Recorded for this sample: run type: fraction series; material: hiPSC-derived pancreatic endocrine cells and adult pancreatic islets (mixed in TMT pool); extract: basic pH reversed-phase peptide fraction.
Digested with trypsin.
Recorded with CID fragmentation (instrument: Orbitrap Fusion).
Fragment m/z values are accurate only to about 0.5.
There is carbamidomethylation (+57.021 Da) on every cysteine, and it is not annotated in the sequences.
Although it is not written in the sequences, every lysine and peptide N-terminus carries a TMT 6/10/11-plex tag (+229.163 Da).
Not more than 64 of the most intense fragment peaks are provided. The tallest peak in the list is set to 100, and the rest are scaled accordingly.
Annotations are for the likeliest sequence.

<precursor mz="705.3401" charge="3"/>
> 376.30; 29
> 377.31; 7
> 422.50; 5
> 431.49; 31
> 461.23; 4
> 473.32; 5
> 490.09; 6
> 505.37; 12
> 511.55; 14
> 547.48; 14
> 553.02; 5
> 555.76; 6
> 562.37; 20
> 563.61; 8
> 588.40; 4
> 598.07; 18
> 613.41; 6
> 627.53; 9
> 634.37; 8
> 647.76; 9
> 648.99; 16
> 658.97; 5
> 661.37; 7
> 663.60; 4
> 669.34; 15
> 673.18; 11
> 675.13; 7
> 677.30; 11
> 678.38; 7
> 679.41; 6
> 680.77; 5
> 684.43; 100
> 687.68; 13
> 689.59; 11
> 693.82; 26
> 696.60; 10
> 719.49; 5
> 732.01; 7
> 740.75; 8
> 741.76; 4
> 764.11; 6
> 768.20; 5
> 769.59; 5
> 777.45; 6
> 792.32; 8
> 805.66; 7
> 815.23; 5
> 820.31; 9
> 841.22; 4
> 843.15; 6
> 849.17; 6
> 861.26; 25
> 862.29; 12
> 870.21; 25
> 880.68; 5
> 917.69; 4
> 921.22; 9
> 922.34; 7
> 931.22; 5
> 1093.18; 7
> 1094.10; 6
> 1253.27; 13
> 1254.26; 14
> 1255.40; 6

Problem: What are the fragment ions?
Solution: 376.30 is y1 | 377.31 is y1 isotope | 431.49 is y5²⁺ | 547.48 is b8²⁺ or b3 | 562.37 is y2 | 627.53 is b9²⁺ | 661.37 is b4 | 677.30 is y3 | 719.49 is b11²⁺ | 792.32 is b5 | 861.26 is y5 | 862.29 is y5 isotope | 870.21 is b13²⁺ | 921.22 is b6 | 1253.27 is b9

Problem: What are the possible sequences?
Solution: LFGNMEGDCPSDWK - almost certain